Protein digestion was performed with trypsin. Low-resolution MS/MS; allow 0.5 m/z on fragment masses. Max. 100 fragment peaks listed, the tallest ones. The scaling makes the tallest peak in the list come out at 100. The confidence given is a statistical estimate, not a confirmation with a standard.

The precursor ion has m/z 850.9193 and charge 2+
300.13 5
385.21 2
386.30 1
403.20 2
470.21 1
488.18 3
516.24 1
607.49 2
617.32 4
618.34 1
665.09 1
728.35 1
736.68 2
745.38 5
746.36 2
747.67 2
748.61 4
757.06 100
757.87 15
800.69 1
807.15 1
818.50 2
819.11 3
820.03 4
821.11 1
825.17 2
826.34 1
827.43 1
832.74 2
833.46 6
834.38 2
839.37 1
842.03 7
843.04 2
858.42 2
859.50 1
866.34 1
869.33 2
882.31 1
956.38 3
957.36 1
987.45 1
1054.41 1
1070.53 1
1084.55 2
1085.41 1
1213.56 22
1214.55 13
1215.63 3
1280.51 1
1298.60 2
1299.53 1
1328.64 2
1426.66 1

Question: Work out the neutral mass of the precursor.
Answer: Using (m/z − 1.00728) × 2, the mass is 1699.824 Da.

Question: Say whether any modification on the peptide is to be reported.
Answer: Negative.

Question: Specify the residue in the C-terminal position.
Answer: Lysine (K)

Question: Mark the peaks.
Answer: 403.20 = y3 +QQK, 516.24 = y4 +L, 617.32 = y5 +T, 745.38 = y6 +Q, 1213.56 = y10, 607.49 = y10++, 757.06 = y13++ +PSD, 488.18 = b5, 956.38 = b9, 1084.55 = b10 +Q, 1298.60 = b12 +TL, 1426.66 = b13 +Q, 842.03 = precursor-H2O++, 618.34 = y5 13C, 746.36 = y6 13C, 957.36 = b9 13C, 1085.41 = b10 13C, 1214.55 = y10 13C, 1299.53 = b12 13C

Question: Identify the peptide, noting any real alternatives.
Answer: {"TSPSDPEEIQTLQQK": "99%"}

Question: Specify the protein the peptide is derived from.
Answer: TNFAIP3-interacting protein 2 (CGI_10011188, K1R4H5), residues 173 to 187; it is shared, with other genes numbering 3.